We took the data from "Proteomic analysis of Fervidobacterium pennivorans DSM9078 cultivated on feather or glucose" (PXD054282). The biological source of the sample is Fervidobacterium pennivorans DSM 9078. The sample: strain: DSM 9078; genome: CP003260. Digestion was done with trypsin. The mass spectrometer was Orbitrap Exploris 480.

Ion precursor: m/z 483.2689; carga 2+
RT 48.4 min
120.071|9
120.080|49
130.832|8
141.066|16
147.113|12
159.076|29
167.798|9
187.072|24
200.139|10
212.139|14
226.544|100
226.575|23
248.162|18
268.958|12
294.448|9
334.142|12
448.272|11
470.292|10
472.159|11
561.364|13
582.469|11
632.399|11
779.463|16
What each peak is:
| m/z | ion |
|---|---|
| 147.113 | y1 +K |
| 248.162 | y2 +T |
| 448.272 | y4 +TV |
| 561.364 | y5 +L |
| 632.399 | y6 +A |
| 779.463 | y7 +F |
| 187.072 | b2 +GE |
| 334.142 | b3 +F |
| 159.076 | a2 |
| 120.080 | immonium F |
Sequence: GEFALTVTK
Assignment confidence: 99%
Could also be: -
Mods: none
Formula: C44H72N10O14
Calculated mass: 964.5229 Da
Explained intensity: 45%
Protein match: Nucleoside diphosphate kinase (ndk, H9UCK0)
Position in protein: 103-111
Species: Fervidobacterium pennivorans